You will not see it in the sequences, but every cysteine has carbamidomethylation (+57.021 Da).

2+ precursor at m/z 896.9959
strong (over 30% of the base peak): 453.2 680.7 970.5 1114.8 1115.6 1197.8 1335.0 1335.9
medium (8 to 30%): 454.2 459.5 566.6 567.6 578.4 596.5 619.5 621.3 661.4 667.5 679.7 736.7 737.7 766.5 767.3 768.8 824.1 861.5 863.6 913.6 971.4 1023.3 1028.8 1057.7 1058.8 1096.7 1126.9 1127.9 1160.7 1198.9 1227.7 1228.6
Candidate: [+42.0106]-PSILLLGSGFVAHPTLE 99%
Mods: acetylation on the N-terminus; Calculated monoisotopic mass: 1791.9771 Da; Matched intensity: 58%; Bond coverage: 11 of 16; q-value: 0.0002; Order not fixed by the main ion series: P1-L4, P14-T15, L16-E17
Fragment annotation: b4 at 453.2, y4 at 459.5, b5 at 566.6, y5-H2O at 578.4, y5 at 596.5, b6-H2O at 661.4, y6 at 667.5, b6 at 679.7, b7 at 736.7, y7 at 766.5, b15++ at 767.3, y8 at 913.6, y9 at 970.5, y9 isotope at 971.4, y10 at 1057.7, y10 isotope at 1058.8, y11-H2O at 1096.7, y11 at 1114.8, b11 at 1126.9, b12 at 1197.8, b12 isotope at 1198.9, y12 at 1227.7, b13 at 1335.0

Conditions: Origin (species): Schizosaccharomyces pombe OY26. Conditions of this sample: strain: oy26; material: whole cell lysate; extract: in-gel digest with GluC. The proteins were cleaved with Glu-C. The mass spectrometer used was LTQ Orbitrap Elite, with CID as the fragmentation method. Fragments were measured at unit resolution, so match them within 0.5 m/z.